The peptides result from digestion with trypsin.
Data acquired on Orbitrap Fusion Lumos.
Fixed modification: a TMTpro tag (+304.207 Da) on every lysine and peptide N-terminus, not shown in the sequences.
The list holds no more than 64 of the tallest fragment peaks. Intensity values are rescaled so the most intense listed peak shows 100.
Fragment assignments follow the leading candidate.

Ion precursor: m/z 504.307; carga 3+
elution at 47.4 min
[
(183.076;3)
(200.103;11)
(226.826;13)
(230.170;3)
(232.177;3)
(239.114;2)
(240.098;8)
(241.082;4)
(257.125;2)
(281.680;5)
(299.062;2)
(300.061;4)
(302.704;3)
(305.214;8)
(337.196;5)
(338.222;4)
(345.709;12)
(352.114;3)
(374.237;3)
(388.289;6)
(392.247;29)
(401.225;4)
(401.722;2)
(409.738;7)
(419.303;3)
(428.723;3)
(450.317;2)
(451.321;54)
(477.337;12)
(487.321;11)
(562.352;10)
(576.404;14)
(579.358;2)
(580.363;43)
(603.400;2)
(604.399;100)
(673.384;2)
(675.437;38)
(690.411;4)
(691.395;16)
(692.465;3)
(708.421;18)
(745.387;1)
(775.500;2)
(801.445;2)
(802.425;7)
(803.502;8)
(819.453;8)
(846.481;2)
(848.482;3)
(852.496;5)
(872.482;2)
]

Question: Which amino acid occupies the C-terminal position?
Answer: The residue is lysine (K).

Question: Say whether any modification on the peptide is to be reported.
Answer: No, nothing to report.

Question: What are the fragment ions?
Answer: int. AQ at 200.103; int. QQ at 257.125; y2-H2O 2+ at 281.680; cleaved tag at 305.214; y3-H2O 2+ at 345.709; b1 at 392.247; y4-H2O 2+ at 409.738; y1 at 451.321; a2 at 477.337; b2-H2O at 487.321; y2-H2O at 562.352; a3 at 576.404; y2 at 580.363; b3 at 604.399; b4 at 675.437; y3-H2O at 690.411; y3-NH3 at 691.395; y3 at 708.421; a5 at 775.500; b5 at 803.502; y4-NH3 at 819.453

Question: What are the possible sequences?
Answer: SLVAQQEK
Reliability: very strong, 99%

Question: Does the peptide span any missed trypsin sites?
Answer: No.

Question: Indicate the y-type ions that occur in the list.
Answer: y1, y2 and y3.

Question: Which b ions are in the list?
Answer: b1, b3, b4 and b5.

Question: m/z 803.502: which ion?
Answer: At m/z 803.502 the ion is b5, which denotes the first 5 residues (SLVAQ), charge 1+.